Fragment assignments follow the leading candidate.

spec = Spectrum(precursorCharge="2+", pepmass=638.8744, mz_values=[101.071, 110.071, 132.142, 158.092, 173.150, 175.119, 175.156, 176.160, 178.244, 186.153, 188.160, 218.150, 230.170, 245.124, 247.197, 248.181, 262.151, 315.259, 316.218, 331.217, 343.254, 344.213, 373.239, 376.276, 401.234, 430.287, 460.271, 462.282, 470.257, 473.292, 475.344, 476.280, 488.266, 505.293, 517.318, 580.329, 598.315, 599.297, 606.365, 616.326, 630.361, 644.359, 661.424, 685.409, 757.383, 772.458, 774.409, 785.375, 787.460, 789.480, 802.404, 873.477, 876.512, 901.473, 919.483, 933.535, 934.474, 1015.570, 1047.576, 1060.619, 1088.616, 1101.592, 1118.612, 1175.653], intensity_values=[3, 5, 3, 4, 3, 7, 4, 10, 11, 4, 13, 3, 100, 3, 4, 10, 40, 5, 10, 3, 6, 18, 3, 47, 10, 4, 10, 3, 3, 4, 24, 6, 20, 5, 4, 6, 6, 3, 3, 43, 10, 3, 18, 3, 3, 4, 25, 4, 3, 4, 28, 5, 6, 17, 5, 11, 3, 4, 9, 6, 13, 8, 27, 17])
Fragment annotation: 376.276 -> y(1) | 475.344 -> y(2) | 661.424 -> y(3) | 789.480 -> y(4) | 876.512 -> y(5) | 933.535 -> y(6) | 344.213 -> b(1) | 401.234 -> b(2) | 488.266 -> b(3) | 616.326 -> b(4) | 802.404 -> b(5) | 901.473 -> b(6) | 772.458 -> y(4)-NH3 | 470.257 -> b(3)-H2O | 598.315 -> b(4)-H2O | 599.297 -> b(4)-NH3 | 785.375 -> b(5)-NH3 | 316.218 -> a(1) | 373.239 -> a(2) | 460.271 -> a(3) | 774.409 -> a(5) | 873.477 -> a(6) | 630.361 -> prec-NH3^2 | 101.071 -> imm Q | 230.170 -> tag ion
Best candidate: (+229.16)-NGSQWVK(+229.16)
Assignment confidence: secure
Could also be: -
Modified residues: a TMT 6/10/11-plex tag on the N-terminus and a TMT 6/10/11-plex tag on K7
Calculated monoisotopic mass: 1275.7341 Da
Share of listed intensity explained: 61%
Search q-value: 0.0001
Protein: Actin-related protein 2/3 complex subunit 1A (ARPC1A, Q92747)
Location: 38-44
Taxon: Homo sapiens
Neutral mass: 1275.734 Da
Residues whose order the peaks leave open: none

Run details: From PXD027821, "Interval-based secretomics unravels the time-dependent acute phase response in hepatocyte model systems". Origin (species): Homo sapiens. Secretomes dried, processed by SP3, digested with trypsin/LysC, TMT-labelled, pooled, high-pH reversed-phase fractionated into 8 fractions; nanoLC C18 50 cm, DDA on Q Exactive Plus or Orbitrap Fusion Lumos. Recorded for this sample: material: secretome (cell culture supernatant). enzyme=trypsin.